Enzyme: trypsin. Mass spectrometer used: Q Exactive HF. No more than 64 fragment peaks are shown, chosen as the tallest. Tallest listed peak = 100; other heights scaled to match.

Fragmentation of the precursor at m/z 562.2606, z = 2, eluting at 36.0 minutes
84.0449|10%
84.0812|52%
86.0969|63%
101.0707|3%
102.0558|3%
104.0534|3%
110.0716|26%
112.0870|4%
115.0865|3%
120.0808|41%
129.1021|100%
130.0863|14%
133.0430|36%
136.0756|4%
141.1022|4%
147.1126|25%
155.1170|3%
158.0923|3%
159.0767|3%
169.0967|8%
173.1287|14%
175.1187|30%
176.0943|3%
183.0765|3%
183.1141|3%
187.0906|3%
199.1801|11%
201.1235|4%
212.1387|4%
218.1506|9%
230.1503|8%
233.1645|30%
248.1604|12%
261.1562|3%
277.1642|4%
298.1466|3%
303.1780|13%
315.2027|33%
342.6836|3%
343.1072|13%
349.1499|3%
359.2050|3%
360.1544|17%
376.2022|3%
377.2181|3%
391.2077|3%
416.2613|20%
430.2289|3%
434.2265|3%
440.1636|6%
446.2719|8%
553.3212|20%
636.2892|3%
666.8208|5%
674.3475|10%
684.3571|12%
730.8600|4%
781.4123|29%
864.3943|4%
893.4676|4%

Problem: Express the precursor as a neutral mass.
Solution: Subtract 1.00728 from the m/z and multiply the result by 2: 1122.507 Da.

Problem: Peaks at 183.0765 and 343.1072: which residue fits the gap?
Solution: That is a gap of 160.0307, so it matches cysteine (C) with carbamidomethylation (residue mass 160.0306).

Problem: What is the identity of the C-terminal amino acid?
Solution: R = arginine.

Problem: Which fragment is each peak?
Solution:
m/z 175.1187: y1+ +R
m/z 303.1780: y3+ +GA
m/z 416.2613: y4+ +L
m/z 553.3212: y5+ +H
m/z 277.1642: y5++
m/z 684.3571: y6+ +M
m/z 342.6836: y6++
m/z 781.4123: y7+ +P
m/z 391.2077: y7++
m/z 183.0765: b2+ +(pyro)-QA
m/z 343.1072: b3+ +C(cam)
m/z 440.1636: b4+ +P
m/z 158.0923: y1-NH3+
m/z 84.0449: a1+
m/z 86.0969: imm L/I
m/z 101.0707: imm Q
m/z 104.0534: imm M
m/z 110.0716: imm H
m/z 112.0870: imm R-NH3
m/z 133.0430: imm C(cam)

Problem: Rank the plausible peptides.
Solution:
1. (pyro)-QAC(cam)PMHLGAR: 0.99

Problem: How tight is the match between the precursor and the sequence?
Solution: Theory gives m/z 562.2604; the error is then +0.3 ppm.